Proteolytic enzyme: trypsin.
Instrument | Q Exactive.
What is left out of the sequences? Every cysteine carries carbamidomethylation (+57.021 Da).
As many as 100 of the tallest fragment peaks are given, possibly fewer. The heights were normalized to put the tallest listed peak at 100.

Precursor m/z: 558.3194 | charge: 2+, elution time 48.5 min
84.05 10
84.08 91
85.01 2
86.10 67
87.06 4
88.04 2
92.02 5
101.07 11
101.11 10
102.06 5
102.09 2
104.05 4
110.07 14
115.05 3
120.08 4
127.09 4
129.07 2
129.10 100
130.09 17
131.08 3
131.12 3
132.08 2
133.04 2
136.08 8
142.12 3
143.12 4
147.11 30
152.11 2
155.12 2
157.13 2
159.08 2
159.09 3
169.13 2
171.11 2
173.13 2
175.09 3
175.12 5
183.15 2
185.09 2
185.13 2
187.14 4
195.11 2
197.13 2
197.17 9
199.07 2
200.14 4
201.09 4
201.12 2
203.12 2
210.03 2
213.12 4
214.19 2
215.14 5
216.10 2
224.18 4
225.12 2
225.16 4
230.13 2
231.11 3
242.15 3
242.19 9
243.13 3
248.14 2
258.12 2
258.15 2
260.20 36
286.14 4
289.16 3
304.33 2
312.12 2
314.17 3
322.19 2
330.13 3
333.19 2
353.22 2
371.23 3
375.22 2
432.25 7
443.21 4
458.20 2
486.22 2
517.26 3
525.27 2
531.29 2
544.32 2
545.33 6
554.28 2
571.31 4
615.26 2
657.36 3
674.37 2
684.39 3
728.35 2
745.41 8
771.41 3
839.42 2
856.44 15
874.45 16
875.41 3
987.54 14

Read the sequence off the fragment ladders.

A neutral mass of 1114.624 Da follows from the precursor at m/z 558.3194 with charge 2+.

y series, read from the C-terminus, starting from water plus a proton (19.018):
y1 147.11: +128.09 = K
y2 260.20: +113.09 = L/I
y3 375.22: +115.02 = D
y4 432.25: +57.03 = G
y5 545.33: +113.08 = L/I
y6 674.37: +129.04 = E
y7 745.41: +71.04 = A
y8 874.45: +129.04 = E
y9 987.54: +113.09 = L/I
Remaining mass between the last y ion and MH+: 128.09 = K

We read the b series from the N-terminus, starting from a proton (1.007):
b2 242.19: +241.18 = perhaps K + L/I (order unknown)
b3 371.23: +129.04 = E
b5 571.31: +200.08 = perhaps A + E (order unknown)
b6 684.39: +113.08 = L/I
b8 856.44: +172.05 = perhaps D + G (order unknown)
Gap from the last b ion to MH+ - H2O: 241.18 = perhaps K + L/I (order unknown)

For the matched peptide, KLEAEIGDLK, the calculated mass is 1114.623 Da. The steps do not tell L from I, so the letters chosen there are not shown by the ladders.

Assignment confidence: almost certain
Assigned peaks:
| m/z | ion |
|---|---|
| 147.11 | y1 |
| 260.20 | y2 |
| 375.22 | y3 |
| 432.25 | y4 |
| 545.33 | y5 |
| 674.37 | y6 |
| 745.41 | y7 |
| 874.45 | y8 |
| 987.54 | y9 |
| 242.19 | b2 |
| 371.23 | b3 |
| 571.31 | b5 |
| 684.39 | b6 |
| 856.44 | b8 |
| 129.10 | y1-H2O |
| 130.09 | y1-NH3 |
| 224.18 | b2-H2O |
| 225.16 | b2-NH3 |
| 353.22 | b3-H2O |
| 554.28 | b5-NH3 |
| 839.42 | b8-NH3 |
| 101.11 | a1 |
| 214.19 | a2 |
| 286.14 | internal-IGD |
| 312.12 | internal-EAE-H2O |
| 314.17 | internal-LEA |
| 330.13 | internal-EAE |
| 443.21 | internal-LEAE |
| 84.05 | immonium E-H2O |
| 84.08 | immonium K-NH3 |
| 86.10 | immonium L/I |
| 88.04 | immonium D |
| 102.06 | immonium E |